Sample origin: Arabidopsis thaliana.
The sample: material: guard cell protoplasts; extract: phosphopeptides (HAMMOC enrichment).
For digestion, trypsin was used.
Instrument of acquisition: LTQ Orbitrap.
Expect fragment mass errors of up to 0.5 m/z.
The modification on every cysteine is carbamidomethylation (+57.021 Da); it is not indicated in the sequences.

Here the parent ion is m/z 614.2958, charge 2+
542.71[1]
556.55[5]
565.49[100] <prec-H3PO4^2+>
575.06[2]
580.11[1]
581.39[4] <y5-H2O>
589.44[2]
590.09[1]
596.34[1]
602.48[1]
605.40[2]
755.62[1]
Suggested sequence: SGGSALRGS(ph)LSR
Assignment confidence: speculative
Not ruled out: SGGSALRGSLS(ph)R (speculative); SGGS(ph)ALRGSLSR (speculative); S(ph)GGSALRGSLSR (speculative)
Positional isomers that this scan does not fully resolve.
Neutral mass: 1226.577 Da